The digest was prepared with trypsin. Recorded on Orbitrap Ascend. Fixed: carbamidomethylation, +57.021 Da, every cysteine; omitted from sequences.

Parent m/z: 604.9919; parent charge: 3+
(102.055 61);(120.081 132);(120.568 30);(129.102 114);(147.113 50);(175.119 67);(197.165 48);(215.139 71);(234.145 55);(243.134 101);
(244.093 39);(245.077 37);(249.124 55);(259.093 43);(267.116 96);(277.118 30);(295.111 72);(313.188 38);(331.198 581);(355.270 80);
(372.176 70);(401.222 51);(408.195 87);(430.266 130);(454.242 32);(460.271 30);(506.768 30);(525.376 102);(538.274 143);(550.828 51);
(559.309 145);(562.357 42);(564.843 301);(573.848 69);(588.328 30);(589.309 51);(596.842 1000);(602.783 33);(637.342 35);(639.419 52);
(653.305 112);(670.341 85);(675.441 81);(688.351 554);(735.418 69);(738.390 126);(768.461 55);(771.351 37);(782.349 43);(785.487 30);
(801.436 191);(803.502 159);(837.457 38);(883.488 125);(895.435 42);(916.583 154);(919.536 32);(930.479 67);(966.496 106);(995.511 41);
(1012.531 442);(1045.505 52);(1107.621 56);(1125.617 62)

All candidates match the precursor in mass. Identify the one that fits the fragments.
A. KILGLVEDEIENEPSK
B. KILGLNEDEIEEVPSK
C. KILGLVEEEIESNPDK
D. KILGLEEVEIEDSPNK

(B)

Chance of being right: 99%
Fragment assignments: imm(E) (102.06), y1-18 (129.10), y1 (147.11), int(EI-28) (215.14), y2 (234.15), int(EI) (243.13), int(NE) (244.09), int(ED) (245.08), int(EE) (259.09), y3-18 (313.19), y3 (331.20), b3 (355.27), int(EIE) (372.18), y7^2 (401.22), y4 (430.27), b9^2 (506.77), b5 (525.38), y5 (559.31), b6 (639.42), y6-18 (670.34), y6 (688.35), b7 (768.46), y7 (801.44), b8 (883.49), y8 (930.48), b9-17 (995.51), b9 (1012.53), y9 (1045.51), b10 (1125.62)